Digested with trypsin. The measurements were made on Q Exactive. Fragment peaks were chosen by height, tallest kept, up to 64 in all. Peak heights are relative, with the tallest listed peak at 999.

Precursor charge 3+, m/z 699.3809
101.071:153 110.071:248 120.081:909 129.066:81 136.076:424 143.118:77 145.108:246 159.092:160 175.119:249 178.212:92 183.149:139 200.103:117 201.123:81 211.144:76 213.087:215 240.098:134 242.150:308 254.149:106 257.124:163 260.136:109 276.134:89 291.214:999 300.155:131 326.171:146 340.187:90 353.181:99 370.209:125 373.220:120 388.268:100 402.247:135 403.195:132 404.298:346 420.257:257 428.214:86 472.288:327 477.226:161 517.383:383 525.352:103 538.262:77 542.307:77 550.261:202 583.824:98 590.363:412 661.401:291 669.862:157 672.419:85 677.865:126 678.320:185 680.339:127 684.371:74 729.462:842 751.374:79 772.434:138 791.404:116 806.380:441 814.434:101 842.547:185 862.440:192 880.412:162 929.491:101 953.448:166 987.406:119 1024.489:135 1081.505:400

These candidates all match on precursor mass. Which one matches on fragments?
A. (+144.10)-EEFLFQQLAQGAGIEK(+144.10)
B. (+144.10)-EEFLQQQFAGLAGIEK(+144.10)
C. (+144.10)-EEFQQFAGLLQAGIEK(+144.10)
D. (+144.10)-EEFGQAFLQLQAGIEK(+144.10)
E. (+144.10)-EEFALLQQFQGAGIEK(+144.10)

Answer: C ((+144.10)-EEFQQFAGLLQAGIEK(+144.10)). A count of matched b and y ions gives 6 for A, 7 for B, 11 for C, 8 for D and 6 for E.

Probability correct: 99%
Fragment matches: Q immonium (101.071); F immonium (120.081); tag ion (145.108); internal AGL (242.150); internal QAG (257.124); internal FAG (276.134); y1 (291.214); internal GIE (300.155); internal LQAG (370.209); y2-H2O (402.247); b2 (403.195); y2 (420.257); b3 (550.261); y4 (590.363); y5 (661.401); b4 (678.320); y6-NH3 (772.434); b5 (806.380); b6 (953.448); b7 (1024.489); b8 (1081.505)